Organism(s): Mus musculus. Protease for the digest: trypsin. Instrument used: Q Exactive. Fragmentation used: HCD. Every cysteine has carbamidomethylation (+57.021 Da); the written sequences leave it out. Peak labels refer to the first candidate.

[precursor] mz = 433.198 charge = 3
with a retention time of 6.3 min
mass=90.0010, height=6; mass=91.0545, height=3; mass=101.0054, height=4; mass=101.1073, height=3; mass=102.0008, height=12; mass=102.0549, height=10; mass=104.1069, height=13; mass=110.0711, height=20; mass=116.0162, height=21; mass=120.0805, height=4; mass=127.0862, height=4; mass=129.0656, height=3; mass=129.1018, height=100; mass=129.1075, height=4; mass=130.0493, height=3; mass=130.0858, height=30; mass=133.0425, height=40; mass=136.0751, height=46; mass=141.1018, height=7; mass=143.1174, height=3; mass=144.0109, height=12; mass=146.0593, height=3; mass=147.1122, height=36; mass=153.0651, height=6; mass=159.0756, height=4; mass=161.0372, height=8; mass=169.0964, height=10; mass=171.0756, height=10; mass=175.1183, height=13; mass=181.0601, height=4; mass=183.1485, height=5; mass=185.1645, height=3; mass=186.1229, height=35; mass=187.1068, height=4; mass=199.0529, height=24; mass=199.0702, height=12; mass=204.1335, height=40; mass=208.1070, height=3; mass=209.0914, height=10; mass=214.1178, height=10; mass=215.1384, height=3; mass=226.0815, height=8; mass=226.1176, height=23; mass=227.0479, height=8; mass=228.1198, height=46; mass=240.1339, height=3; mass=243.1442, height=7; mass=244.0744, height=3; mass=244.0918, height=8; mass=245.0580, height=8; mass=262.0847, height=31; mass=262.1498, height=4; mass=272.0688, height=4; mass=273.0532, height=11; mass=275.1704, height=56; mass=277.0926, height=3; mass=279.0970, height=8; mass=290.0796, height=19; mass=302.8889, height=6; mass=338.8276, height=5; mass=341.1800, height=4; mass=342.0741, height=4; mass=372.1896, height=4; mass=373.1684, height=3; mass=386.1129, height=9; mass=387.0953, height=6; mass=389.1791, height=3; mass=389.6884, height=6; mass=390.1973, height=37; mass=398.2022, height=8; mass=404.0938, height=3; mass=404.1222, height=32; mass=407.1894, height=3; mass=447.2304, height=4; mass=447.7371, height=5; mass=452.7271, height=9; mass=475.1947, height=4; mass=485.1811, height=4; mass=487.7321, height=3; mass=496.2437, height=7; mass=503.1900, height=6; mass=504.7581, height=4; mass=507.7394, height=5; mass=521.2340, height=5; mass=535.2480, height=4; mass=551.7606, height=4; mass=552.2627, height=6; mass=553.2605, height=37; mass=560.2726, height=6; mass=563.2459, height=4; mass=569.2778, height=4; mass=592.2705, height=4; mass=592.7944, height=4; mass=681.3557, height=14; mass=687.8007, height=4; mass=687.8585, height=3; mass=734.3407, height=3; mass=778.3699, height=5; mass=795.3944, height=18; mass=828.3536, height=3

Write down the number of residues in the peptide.
Residue count: 11.

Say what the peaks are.
m/z 101.1073: K immonium
m/z 102.0549: E immonium
m/z 129.0656: int AG
m/z 129.1018: y1-H2O
m/z 130.0858: y1-NH3
m/z 133.0425: a1
m/z 136.0751: Y immonium
m/z 147.1122: y1
m/z 186.1229: y2-H2O
m/z 187.1068: y2-NH3
m/z 204.1335: y2
m/z 214.1178: int NV
m/z 226.0815: int EN-H2O
m/z 243.1442: int NK
m/z 244.0918: int EN
m/z 262.0847: a2
m/z 272.0688: b2-H2O
m/z 275.1704: y3
m/z 279.0970: int YD
m/z 290.0796: b2
m/z 341.1800: y6²⁺
m/z 372.1896: y4-H2O
m/z 373.1684: b6²⁺
m/z 386.1129: b3-H2O
m/z 387.0953: b3-NH3
m/z 389.6884: y7-NH3²⁺
m/z 390.1973: y4
m/z 398.2022: y7²⁺
m/z 404.1222: b3
m/z 407.1894: int KYD
m/z 447.7371: y8²⁺
m/z 475.1947: a4
m/z 485.1811: b4-H2O
m/z 496.2437: y9-NH3²⁺
m/z 503.1900: b4
m/z 504.7581: y9²⁺
m/z 521.2340: int NKYD
m/z 535.2480: y5-H2O
m/z 553.2605: y5
m/z 560.2726: y10-H2O²⁺
m/z 569.2778: y10²⁺
m/z 681.3557: y6
m/z 778.3699: y7-NH3
m/z 795.3944: y7

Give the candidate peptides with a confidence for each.
CENVNKYDAGK (confidence 99%)